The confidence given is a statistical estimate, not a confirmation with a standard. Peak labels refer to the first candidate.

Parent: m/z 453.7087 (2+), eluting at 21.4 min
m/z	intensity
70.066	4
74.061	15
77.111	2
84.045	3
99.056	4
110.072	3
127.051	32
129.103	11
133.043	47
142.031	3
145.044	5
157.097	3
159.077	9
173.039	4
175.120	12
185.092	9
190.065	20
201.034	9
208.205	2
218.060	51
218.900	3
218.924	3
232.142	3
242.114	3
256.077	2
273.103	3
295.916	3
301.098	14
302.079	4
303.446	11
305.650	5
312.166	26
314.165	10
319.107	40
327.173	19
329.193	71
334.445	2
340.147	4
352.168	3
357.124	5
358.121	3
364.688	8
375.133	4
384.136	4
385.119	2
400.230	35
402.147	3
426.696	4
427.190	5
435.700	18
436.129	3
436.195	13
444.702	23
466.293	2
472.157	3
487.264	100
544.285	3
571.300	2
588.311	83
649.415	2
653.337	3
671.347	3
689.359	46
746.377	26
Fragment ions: y1+ +R 175.120, y2+ +G 232.142, y3+ +P 329.193, y4+ +A 400.230, y5+ +S 487.264, y6+ +T 588.311, y7+ +T 689.359, y8+ +G 746.377, b2+ +C[Carbamidomethyl]G 218.060, b3+ +T 319.107, y3-NH3+ 312.166, y7-H2O+ 671.347, y8-H2O++ 364.688, b3-H2O+ 301.098, b4-H2O+ 402.147, a1+ 133.043, a2+ 190.065, precursor-H2O++ 444.702, int. GT 159.077, Imm-P 70.066, Imm-T 74.061
Putative peptide: C[Carbamidomethyl]GTTSAPGR
Posterior probability: 99%
Alternative assignments: n/a
Calculated mass: 905.4025 Da
Precursor mass error: +0.4 ppm
Bond coverage: 8 of 8
Order not shown by the fragments: none

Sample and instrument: The sample analysed here came from Drosophila virilis. The sample: treatment: FLAG pull-down of MSL2vir-FLAG; extract: anti-FLAG affinity purification, on-bead tryptic digest. Digest: trypsin. These are HCD spectra acquired on Q Exactive HF.